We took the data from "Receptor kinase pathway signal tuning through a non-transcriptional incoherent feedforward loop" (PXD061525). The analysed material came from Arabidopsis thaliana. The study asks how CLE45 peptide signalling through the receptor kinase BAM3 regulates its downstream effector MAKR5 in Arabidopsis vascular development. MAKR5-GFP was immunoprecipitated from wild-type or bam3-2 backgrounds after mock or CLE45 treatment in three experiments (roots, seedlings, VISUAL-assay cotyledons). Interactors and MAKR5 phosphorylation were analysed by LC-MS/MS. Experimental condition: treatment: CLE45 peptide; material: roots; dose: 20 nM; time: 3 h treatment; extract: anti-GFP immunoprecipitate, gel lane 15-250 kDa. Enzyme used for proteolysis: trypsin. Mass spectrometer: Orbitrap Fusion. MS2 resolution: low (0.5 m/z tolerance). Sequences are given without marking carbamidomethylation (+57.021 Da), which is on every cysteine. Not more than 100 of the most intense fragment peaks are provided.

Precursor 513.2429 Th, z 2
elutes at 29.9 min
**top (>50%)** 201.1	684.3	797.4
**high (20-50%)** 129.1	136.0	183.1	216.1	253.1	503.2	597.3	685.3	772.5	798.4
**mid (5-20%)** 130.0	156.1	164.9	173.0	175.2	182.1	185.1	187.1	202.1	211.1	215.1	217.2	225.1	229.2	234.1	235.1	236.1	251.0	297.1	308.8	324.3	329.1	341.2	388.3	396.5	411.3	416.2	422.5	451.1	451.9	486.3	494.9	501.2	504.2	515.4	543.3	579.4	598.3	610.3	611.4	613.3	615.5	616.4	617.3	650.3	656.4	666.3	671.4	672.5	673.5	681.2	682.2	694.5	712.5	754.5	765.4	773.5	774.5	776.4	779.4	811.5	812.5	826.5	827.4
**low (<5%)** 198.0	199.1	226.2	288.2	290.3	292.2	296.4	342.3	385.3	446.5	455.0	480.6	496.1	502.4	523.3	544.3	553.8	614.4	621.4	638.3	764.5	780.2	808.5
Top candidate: EVLSKGDDY
Confidence: firm
Mods: none
Formula: C44H68N10O18
Calculated monoisotopic mass: 1024.4713 Da
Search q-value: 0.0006
Observed mass: 1024.471 Da
Residues the ladder does not order: E1-V2, K5-G6
Peak assignments: y6 = 684.3 | a2 = 201.1 | y7 = 797.4 | y5 = 597.3 | y6 isotope = 685.3 | y7 isotope = 798.4 | Y immonium = 136.0 | b8-H2O = 826.5 | y1 = 182.1 | b2 = 229.2 | y5 isotope = 598.3 | y2 = 297.1 | y6-H2O = 666.3 | y7-H2O = 779.4 | b2-H2O = 211.1 | b3-H2O = 324.3 | b4-H2O = 411.3 | b6 = 614.4 | y7-H2O isotope = 780.2